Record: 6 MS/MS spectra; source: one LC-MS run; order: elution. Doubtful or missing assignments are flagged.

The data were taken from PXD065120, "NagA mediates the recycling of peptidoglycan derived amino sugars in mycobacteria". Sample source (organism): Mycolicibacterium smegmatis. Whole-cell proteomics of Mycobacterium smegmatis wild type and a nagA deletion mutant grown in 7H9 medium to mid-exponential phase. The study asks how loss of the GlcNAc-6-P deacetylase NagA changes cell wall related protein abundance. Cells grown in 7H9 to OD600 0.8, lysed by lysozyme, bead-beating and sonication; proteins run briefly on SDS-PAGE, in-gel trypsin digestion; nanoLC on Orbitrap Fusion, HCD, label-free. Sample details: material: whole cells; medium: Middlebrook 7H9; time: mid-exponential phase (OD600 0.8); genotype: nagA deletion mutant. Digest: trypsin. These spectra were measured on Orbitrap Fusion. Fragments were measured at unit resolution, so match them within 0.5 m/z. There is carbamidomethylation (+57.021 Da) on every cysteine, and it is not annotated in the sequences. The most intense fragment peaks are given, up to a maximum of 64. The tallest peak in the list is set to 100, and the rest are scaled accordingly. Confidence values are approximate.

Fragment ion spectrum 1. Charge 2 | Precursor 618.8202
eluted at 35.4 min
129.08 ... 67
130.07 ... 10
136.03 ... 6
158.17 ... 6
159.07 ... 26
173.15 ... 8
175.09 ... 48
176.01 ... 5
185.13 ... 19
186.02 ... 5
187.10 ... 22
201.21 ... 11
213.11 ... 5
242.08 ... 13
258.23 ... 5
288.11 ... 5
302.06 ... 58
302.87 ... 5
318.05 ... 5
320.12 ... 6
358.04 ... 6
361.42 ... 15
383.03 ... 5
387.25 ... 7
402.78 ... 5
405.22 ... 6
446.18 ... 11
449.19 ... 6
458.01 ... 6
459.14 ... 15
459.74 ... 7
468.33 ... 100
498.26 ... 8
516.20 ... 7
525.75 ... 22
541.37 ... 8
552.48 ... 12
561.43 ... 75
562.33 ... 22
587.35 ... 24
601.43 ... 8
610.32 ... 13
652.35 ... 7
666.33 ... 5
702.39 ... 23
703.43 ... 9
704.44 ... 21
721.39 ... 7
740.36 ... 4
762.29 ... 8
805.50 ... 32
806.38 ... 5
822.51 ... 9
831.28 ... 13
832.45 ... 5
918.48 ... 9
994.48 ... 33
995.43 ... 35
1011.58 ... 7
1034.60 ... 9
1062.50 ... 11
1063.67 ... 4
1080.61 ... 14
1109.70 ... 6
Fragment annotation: 175.09 is y1; 721.39 is y5; 361.42 is y5²⁺; 822.51 is y6; 468.33 is y7²⁺; 525.75 is y8²⁺; 561.43 is y9²⁺; 187.10 is b2; 302.06 is b3; 516.20 is b5; 1062.50 is b9; 158.17 is y1-NH3; 541.37 is y4-NH3; 704.44 is y5-NH3; 918.48 is y7-NH3; 552.48 is y9-H2O²⁺; 498.26 is b5-H2O; 159.07 is a2; 387.25 is a4; 1034.60 is a9; 136.03 is Imm-Y; 1063.67 is b9 isotope
Best match: DADLTYNLRR
Match confidence: firm
Close rivals: none close

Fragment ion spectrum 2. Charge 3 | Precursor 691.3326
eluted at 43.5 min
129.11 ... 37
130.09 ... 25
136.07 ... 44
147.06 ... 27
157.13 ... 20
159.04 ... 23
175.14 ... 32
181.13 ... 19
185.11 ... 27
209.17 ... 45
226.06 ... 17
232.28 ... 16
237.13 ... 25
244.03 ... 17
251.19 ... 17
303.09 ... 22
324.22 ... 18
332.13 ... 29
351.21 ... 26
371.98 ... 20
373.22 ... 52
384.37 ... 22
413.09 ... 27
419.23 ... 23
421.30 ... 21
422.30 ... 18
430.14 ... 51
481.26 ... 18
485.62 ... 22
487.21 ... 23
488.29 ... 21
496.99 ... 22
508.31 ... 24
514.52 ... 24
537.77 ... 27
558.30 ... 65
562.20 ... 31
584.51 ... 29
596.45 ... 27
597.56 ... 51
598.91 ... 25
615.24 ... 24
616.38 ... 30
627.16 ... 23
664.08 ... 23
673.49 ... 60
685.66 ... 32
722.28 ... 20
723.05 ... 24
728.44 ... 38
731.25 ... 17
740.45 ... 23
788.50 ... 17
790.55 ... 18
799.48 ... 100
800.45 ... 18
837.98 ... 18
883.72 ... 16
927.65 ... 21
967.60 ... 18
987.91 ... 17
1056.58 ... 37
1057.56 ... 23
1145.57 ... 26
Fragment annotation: 175.14 is y1; 303.09 is y2; 487.21 is y4; 558.30 is y5; 728.44 is y7; 799.48 is y8; 1056.58 is y11; 597.56 is y12²⁺; 157.13 is y1-H2O; 226.06 is b2-NH3; 430.14 is b4-NH3; 731.25 is b7-NH3; 685.66 is prec-H2O³⁺; 800.45 is y8 isotope; 1057.56 is y11 isotope
Best match: QNM(ox)GM(ox)PGMHGTVAAVAALQR
Match confidence: fair
Close rivals: QNM(ox)GMPGM(ox)HGTVAAVAALQR (speculative)
The fragments leave the site open.

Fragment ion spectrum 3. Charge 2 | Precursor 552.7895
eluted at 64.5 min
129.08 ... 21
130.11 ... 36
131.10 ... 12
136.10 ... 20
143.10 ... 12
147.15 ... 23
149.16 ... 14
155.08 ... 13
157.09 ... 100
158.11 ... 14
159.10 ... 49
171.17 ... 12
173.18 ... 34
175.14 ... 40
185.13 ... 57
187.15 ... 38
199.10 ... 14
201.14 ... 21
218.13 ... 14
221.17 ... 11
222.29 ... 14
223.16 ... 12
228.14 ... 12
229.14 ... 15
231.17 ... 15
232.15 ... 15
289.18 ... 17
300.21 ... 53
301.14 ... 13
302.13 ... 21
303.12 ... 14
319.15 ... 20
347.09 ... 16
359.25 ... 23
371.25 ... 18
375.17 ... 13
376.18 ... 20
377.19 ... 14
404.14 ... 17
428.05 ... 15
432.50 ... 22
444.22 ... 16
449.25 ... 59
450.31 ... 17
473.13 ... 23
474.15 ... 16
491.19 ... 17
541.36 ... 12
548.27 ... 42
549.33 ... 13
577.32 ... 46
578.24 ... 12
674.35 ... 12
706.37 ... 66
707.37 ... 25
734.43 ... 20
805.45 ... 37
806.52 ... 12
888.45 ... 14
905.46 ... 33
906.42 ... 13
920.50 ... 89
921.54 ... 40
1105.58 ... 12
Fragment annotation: 175.14 is y1; 377.19 is y3; 577.32 is y5; 706.37 is y6; 805.45 is y7; 920.50 is y8; 185.13 is b2; 300.21 is b3; 359.25 is y3-H2O; 371.25 is a4; 157.09 is a2 or y1-H2O; 289.18 is y2-NH3 or y5²⁺; 578.24 is y5 isotope; 707.37 is y6 isotope; 806.52 is y7 isotope; 921.54 is y8 isotope
Best match: ALDVESLAMR
Match confidence: firm
Close rivals: none close

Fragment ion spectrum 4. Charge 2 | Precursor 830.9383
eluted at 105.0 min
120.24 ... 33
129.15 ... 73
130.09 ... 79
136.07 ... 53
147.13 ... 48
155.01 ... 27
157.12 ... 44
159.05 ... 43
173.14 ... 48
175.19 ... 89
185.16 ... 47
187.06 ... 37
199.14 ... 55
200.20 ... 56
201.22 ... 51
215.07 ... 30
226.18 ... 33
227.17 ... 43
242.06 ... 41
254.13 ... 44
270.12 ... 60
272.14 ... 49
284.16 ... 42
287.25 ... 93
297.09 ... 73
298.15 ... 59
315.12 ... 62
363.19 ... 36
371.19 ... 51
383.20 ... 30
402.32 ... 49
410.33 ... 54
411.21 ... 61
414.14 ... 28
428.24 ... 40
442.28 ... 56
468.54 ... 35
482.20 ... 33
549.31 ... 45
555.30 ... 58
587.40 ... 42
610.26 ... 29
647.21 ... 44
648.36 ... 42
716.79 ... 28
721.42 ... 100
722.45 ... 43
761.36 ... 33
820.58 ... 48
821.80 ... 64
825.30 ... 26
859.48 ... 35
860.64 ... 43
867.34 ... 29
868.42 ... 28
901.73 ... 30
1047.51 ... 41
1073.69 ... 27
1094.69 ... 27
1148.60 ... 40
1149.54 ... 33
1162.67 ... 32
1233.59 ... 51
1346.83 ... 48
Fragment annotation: 147.13 is y1; 402.32 is y4; 549.31 is y5; 721.42 is y7; 820.58 is y8; 1047.51 is y10; 1162.67 is y11; 1233.59 is y12; 1346.83 is y13; 315.12 is b2; 428.24 is b3; 129.15 is y1-H2O; 297.09 is b2-H2O; 410.33 is b3-H2O; 1094.69 is b10-H2O; 287.25 is a2; 411.21 is b3-NH3 or y8²⁺; 821.80 is prec-H2O²⁺; 120.24 is Imm-F; 159.05 is Imm-W; 722.45 is y7 isotope
Best match: QWLADNLVGDFAALK
Match confidence: firm
Close rivals: none close

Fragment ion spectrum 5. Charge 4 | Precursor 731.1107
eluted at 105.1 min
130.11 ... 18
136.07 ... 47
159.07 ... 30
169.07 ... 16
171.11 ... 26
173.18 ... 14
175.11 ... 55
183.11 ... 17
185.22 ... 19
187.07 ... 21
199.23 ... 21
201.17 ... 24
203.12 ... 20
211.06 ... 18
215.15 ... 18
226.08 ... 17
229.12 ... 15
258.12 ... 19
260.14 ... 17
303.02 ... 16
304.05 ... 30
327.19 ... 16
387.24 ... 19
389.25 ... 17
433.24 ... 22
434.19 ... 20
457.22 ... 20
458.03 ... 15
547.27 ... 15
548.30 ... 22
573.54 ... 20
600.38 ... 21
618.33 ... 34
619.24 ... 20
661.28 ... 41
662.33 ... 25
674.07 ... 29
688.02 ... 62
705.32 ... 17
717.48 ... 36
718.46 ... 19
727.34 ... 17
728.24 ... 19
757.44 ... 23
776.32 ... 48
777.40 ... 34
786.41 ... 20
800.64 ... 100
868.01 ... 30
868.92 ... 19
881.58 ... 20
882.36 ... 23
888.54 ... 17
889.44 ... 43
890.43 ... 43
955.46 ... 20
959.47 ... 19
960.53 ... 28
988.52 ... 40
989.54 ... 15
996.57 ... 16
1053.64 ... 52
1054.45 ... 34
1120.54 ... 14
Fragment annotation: 175.11 is y1; 303.02 is y3; 547.27 is y5; 618.33 is y6; 717.48 is y7; 889.44 is y23³⁺; 688.02 is b13²⁺; 800.64 is b15²⁺; 882.36 is b16²⁺; 1053.64 is b19²⁺; 600.38 is y6-H2O; 229.12 is y2-NH3 or a4; 136.07 is Imm-Y; 718.46 is y7 isotope
Best match: GAAGRDDRDIEAFPQYLDDVVALMGAR
Match confidence: firm
Close rivals: none close

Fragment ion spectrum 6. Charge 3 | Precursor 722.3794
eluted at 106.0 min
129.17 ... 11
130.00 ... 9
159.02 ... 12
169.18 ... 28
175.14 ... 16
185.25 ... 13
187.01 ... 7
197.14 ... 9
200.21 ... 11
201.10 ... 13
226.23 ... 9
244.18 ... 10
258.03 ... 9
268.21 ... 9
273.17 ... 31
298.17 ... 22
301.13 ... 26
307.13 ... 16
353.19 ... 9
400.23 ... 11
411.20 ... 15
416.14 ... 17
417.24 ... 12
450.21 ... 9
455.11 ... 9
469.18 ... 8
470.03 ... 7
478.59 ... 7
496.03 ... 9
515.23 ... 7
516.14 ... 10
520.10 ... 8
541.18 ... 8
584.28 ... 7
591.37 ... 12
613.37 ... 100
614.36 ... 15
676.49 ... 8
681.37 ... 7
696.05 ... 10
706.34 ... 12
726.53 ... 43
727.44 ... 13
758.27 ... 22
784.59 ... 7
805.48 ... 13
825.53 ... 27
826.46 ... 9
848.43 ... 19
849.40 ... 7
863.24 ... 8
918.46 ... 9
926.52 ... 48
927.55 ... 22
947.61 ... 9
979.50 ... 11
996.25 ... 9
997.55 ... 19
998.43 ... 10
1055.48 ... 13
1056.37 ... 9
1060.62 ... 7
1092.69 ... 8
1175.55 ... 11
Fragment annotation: 175.14 is y1; 417.24 is y3; 613.37 is y5; 726.53 is y6; 825.53 is y7; 926.52 is y8; 997.55 is y9; 301.13 is b2; 416.14 is b3; 515.23 is b4; 758.27 is b6; 1055.48 is b9; 996.25 is b18²⁺; 400.23 is y3-NH3; 1092.69 is y10-H2O; 273.17 is a2; 159.02 is Imm-W; 614.36 is y5 isotope; 727.44 is y6 isotope; 826.46 is y7 isotope; 927.55 is y8 isotope; 998.43 is y9 isotope; 1056.37 is b9 isotope
Best match: NWDVNEPAELATVLPVLER
Match confidence: firm
Close rivals: none close